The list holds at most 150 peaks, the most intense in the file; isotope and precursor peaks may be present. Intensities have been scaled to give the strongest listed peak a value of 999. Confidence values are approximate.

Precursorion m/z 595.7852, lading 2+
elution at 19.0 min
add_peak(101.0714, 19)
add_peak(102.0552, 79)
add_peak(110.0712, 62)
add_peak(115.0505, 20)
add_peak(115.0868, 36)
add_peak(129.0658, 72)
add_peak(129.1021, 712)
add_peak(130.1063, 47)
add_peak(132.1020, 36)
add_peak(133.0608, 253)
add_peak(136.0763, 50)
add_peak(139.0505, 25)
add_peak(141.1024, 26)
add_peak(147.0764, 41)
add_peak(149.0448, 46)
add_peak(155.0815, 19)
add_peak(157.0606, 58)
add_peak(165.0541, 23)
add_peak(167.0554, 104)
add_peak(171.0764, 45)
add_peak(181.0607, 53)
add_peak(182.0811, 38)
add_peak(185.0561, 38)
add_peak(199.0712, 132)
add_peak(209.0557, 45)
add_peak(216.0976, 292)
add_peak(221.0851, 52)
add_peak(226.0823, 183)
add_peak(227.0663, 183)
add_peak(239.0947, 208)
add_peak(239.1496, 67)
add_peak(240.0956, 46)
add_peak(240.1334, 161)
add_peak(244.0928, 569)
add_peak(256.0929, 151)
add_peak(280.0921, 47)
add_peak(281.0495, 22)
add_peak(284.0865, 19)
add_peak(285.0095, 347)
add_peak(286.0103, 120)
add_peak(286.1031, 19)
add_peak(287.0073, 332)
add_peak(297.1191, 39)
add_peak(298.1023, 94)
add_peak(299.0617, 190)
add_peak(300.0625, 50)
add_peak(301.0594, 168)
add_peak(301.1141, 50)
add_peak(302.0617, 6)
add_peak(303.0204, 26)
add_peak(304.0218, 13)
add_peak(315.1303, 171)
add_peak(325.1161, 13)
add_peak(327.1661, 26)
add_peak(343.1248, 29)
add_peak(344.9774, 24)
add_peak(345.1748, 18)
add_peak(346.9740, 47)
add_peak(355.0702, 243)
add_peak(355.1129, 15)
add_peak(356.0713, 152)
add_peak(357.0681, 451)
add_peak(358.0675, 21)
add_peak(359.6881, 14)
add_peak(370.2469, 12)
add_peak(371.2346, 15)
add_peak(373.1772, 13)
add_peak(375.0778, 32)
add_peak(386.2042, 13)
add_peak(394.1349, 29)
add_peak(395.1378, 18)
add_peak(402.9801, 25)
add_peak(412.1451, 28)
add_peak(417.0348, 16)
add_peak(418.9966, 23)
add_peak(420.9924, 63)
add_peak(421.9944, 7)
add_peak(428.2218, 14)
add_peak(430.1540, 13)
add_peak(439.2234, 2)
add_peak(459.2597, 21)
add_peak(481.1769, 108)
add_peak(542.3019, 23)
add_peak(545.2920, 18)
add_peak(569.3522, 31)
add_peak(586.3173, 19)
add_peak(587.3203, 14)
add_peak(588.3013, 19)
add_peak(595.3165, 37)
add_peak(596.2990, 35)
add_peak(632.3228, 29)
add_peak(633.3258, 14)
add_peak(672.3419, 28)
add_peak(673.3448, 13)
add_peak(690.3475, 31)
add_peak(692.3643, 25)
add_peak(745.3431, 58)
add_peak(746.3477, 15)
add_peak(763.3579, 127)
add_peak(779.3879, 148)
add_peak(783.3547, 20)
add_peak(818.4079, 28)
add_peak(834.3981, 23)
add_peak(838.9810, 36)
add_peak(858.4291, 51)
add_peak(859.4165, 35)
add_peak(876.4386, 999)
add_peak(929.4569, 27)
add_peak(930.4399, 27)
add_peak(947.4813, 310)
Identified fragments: 132.1020: y1 +L, 692.3643: y6, 779.3879: y7 +S, 876.4386: y8 +P, 947.4813: y9 +A, 244.0928: b2 +NE, 315.1303: b3 +A, 930.4399: b9, 588.3013: y5-NH3, 858.4291: y8-H2O, 859.4165: y8-NH3, 929.4569: y9-H2O, 226.0823: b2-H2O, 227.0663: b2-NH3, 297.1191: b3-H2O, 298.1023: b3-NH3, 216.0976: a2, 102.0552: imm(E)
Assignment: NEAPSSRTSEL
Reliability: almost certain
PTMs: none
Chemical formula: C47H79N15O21
Backbone bonds with an ion: 6 of 10
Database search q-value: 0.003
Neutral mass: 1189.556 Da

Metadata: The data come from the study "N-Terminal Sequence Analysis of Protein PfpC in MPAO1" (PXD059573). The sample was prepared from Pseudomonas aeruginosa PAO1. A Coomassie-stained gel band of the protein PfpC from Pseudomonas aeruginosa MPAO1 was digested in-gel and analysed by LC-MS/MS. The aim was to map its N-terminal sequence and detect its degradation. enzyme=chymotrypsin. Spectrometer: Q Exactive HF.